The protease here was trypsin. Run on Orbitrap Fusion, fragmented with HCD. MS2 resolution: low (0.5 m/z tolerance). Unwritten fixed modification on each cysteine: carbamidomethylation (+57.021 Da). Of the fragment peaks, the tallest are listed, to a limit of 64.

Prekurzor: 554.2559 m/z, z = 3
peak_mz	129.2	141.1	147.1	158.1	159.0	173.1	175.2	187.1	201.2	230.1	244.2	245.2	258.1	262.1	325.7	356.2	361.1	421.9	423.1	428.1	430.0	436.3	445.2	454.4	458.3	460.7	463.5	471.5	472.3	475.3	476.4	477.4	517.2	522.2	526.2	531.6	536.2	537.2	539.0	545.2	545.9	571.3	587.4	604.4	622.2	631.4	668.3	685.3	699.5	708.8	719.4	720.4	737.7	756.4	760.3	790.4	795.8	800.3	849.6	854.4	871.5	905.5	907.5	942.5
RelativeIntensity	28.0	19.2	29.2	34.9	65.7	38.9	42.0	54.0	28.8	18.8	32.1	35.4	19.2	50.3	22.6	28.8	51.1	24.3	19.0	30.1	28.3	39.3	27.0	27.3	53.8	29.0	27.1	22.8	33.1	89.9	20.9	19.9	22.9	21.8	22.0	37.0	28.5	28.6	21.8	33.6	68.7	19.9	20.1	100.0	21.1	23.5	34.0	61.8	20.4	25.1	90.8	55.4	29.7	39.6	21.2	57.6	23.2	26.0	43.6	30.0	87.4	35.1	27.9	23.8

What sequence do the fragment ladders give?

Precursor (3+) at m/z 554.2559: neutral mass 1659.746 Da.

y ladder, read from the C-terminal end, beginning with water plus a proton (19.018):
y1 175.2: +156.2 = R
y2 262.1: +86.9 = S
y3 361.1: +99.0 = V
y4 475.3: +114.2 = N
y5 604.4: +129.1 = E
y6 719.4: +115.0 = D
y7 790.4: +71.0 = A
y8 905.5: +115.1 = D
Last y ion to MH+: 755.3 = an unresolved gap

b series from the N-terminal end, starting value H+ (1.007):
b 187.1: +186.1 = a gap that may be W, or A + D, or E + G, or S + V (this step gives no order)
b 458.3: +271.2 = a gap that may be D + R (this step gives no order)
b 571.3: +113.0 = L/I
b 685.3: +114.0 = N
b 756.4: +71.1 = A
b 871.5: +115.1 = D
b 942.5: +71.0 = A

These steps get as far as [186.1 Da][271.2 Da]LNADADENVSR, leaving the gaps open. Mass does not tell L from I, so L stands for either.

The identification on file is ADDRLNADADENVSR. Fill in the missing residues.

186.1: AD, 186.064 by calculation
271.2: DR, 271.128 by calculation
Its calculated mass is 1659.745 Da, and the precursor gives 1659.746.

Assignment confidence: confident
Marked peaks: y1 at 175.2, y2 at 262.1, y3 at 361.1, y4 at 475.3, y5 at 604.4, y6 at 719.4, y7 at 790.4, y8 at 905.5, y10++ at 545.9, b2 at 187.1, b4 at 458.3, b5 at 571.3, b6 at 685.3, b7 at 756.4, b8 at 871.5, b8++ at 436.3, b9 at 942.5, b6-NH3 at 668.3, y4 13C at 476.4, y6 13C at 720.4